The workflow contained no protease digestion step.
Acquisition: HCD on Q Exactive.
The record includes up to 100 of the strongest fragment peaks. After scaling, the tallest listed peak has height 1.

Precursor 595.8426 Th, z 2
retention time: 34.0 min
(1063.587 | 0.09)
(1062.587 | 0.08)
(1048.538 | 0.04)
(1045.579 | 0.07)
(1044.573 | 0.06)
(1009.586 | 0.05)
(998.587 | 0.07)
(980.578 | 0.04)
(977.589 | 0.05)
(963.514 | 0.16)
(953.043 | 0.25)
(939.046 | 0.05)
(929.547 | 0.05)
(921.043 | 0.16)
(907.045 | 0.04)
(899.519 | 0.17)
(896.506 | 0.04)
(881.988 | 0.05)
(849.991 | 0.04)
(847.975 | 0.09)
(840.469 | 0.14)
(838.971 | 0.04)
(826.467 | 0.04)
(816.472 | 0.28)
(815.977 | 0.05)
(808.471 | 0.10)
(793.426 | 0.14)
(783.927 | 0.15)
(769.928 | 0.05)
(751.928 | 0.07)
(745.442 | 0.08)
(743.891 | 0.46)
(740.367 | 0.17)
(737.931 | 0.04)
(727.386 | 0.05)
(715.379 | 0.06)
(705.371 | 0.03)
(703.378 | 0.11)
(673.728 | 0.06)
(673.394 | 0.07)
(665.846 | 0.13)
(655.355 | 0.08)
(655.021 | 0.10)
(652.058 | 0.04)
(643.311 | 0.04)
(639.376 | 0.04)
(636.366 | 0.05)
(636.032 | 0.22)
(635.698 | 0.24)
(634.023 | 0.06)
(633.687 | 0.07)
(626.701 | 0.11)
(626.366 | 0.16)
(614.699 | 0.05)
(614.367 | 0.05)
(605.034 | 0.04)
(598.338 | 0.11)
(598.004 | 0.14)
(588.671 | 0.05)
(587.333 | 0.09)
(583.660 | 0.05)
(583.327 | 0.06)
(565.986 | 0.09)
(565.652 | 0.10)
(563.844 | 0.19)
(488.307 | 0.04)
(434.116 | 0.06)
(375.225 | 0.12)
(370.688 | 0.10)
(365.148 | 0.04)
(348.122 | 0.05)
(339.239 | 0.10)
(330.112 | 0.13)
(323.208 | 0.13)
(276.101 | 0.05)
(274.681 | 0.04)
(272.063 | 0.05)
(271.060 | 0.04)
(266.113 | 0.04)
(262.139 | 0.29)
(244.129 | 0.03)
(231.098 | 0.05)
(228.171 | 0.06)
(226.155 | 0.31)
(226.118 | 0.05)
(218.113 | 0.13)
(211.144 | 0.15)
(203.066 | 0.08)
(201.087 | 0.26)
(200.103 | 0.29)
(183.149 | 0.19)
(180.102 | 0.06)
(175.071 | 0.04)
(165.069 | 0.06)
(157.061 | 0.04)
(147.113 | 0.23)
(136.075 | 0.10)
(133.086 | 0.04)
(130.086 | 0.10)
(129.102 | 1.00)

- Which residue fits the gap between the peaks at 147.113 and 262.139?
  It works out to 115.026, which fits aspartate (D) (residue mass 115.027).

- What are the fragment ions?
  147.113 (y1 +K), 262.139 (y2 +D), 375.225 (y3 +L), 488.307 (y4 +L), 745.442 (y7 +GSL), 963.514 (y9 +M[Oxidation]A), 1062.587 (y10 +V), 228.171 (b2 +KV), 703.378 (b7), 929.547 (b9 +LL), 1044.573 (b10 +D), 129.102 (y1-18), 130.086 (y1-17), 244.129 (y2-18), 899.519 (y9-64), 998.587 (y10-64), 211.144 (b2-17), 980.578 (b10-64), 563.844 (p-64(2+)), 587.333 (p-17(2+)), 1045.579 (b10 13C), 1063.587 (y10 13C)

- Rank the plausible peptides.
  KVM[Oxidation]AGSLLLDK
Match confidence: near certain

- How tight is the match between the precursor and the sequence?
  The mass error is -2.9 ppm, as the calculated m/z is 595.8443.